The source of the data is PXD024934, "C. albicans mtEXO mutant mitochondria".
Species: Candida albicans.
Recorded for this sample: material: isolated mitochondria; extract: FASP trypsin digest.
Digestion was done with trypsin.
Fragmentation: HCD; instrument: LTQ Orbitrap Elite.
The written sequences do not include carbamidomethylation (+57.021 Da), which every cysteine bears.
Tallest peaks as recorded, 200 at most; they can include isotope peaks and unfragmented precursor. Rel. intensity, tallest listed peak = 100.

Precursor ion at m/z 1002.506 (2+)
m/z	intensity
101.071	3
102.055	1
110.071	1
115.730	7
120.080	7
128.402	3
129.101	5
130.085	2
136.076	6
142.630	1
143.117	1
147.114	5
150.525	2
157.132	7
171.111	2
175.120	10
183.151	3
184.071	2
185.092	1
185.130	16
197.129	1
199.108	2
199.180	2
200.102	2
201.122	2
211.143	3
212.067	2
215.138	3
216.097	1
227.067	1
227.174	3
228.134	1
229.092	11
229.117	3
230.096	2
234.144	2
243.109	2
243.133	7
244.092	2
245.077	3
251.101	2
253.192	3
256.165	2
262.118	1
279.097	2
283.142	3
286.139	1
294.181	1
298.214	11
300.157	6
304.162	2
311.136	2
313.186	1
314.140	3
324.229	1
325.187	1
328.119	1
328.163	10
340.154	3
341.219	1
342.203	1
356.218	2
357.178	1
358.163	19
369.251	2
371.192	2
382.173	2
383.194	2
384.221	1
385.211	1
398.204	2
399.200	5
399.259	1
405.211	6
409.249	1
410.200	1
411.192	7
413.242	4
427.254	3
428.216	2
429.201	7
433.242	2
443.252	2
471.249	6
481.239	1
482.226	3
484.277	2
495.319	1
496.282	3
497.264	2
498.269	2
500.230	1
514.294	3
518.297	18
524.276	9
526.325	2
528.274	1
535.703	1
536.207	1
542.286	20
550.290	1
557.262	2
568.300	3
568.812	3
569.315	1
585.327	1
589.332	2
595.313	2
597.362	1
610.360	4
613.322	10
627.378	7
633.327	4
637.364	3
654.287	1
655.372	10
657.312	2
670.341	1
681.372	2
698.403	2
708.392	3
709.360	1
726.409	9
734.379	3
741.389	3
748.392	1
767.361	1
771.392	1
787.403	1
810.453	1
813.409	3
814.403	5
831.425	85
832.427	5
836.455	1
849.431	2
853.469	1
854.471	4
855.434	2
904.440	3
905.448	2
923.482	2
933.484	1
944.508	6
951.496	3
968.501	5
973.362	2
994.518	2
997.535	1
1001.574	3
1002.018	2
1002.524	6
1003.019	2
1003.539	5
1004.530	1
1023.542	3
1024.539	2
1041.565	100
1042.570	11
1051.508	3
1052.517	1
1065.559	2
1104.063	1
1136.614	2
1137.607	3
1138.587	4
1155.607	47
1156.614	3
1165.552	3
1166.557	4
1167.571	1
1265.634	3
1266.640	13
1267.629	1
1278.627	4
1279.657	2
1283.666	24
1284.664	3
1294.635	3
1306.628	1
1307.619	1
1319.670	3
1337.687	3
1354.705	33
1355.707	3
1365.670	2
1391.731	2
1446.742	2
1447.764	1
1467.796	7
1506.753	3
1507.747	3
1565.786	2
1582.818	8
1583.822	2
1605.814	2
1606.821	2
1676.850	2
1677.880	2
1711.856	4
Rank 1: NNVAVDIINFGEEGVNTAK
Posterior probability: 90%
Modifications: none
Molecular formula: C86H138N24O31
Source protein: Proteasome regulatory particle base subunit (RPN10, Q59X29)
Location: 135-153
Neutral mass: 2002.997 Da
Order taken from the database: G11-E13, G14-V15, N16-A18
Peak identities:
102.06  imm E
120.08  imm F
129.10  y1-H2O
130.09  y1-NH3
147.11  y1
201.12  y2-NH3
212.07  b2-NH3
229.09  b2
230.10  b2 M+1
311.14  b3-NH3
328.16  b3
382.17  b4-NH3
399.20  b4
433.24  y4
481.24  b5-NH3
589.33  y6
709.36  b7-NH3
904.44  y9
905.45  y9 M+1
1051.51  y10
1052.52  y10 M+1
1165.55  y11
1166.56  y11 M+1
1278.63  y12
1391.73  y13
1506.75  y14
1507.75  y14 M+1
1605.81  y15
1606.82  y15 M+1
1676.85  y16